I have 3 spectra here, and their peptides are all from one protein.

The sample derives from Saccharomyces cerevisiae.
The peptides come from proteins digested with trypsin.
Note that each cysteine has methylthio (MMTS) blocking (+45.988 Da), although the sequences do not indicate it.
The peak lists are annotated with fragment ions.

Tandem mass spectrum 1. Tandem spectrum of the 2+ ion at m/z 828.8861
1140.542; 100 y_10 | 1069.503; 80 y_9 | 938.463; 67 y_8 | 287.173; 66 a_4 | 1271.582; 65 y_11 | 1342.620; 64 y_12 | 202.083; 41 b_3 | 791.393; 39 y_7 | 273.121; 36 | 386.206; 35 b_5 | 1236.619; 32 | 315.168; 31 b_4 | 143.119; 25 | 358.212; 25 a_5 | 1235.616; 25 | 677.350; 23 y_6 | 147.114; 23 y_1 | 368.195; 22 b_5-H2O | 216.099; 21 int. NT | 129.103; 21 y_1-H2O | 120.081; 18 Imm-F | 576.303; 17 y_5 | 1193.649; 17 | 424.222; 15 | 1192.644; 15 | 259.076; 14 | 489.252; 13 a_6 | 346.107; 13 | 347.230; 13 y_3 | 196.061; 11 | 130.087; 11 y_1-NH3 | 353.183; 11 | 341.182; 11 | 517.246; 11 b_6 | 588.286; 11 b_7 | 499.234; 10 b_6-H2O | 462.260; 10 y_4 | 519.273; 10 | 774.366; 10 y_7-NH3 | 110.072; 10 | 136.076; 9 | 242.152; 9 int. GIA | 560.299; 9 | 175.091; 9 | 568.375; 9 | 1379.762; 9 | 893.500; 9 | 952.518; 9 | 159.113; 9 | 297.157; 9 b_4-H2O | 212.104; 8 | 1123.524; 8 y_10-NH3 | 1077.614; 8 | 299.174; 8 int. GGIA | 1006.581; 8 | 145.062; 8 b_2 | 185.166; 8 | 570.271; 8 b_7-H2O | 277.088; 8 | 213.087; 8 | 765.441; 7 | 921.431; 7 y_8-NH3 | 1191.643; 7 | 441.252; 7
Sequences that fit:
1. SGGIAMAMFNTNDSIK (high)

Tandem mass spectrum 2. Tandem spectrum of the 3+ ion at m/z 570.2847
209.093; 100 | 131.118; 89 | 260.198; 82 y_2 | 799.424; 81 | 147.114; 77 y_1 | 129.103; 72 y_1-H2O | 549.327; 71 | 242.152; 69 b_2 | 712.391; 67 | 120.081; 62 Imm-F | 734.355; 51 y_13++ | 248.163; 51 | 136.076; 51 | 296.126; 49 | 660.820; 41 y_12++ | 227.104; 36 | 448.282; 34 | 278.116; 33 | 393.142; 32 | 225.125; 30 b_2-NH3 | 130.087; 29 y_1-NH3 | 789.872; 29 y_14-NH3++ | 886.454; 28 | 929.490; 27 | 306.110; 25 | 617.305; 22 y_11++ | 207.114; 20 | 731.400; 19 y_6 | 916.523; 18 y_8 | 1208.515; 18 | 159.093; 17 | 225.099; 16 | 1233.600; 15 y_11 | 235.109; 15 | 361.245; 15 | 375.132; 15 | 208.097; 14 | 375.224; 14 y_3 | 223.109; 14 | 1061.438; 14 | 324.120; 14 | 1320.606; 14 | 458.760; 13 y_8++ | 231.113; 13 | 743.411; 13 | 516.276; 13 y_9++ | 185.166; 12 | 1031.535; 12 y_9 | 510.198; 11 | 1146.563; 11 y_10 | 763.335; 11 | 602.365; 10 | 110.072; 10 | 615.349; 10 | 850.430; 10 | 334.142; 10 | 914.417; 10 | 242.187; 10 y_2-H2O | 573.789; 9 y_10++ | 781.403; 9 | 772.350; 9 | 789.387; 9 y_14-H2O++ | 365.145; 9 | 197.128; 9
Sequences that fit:
1. LQFSSDDGKENIDLK (high)

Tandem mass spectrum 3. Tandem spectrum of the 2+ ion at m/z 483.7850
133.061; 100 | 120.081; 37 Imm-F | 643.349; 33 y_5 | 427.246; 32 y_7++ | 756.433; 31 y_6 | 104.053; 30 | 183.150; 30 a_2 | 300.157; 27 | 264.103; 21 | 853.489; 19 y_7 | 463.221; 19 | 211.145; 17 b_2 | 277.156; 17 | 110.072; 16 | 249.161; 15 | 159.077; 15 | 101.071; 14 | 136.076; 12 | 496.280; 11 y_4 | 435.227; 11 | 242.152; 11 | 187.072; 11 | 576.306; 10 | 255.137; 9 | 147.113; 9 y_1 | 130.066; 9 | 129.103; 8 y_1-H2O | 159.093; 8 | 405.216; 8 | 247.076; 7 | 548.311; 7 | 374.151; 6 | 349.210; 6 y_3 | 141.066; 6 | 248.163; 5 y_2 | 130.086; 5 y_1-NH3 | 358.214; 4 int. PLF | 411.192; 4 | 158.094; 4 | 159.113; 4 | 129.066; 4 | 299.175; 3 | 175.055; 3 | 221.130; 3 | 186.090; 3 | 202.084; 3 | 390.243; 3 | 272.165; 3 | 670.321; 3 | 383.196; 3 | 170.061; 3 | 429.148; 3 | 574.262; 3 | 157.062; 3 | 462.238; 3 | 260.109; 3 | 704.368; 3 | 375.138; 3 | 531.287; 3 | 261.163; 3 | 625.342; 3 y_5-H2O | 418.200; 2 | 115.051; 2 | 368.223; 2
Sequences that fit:
1. LPLFFTTK (high)

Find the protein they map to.
Isocitrate dehydrogenase [NADP] (IDP3, P53982).

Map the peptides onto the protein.
LQFSSDDGKENIDLK (154-168), SGGIAMAMFNTNDSIK (175-190), LPLFFTTK (205-212).

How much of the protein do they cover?
Residue count: 39 covered of 420 total (9%).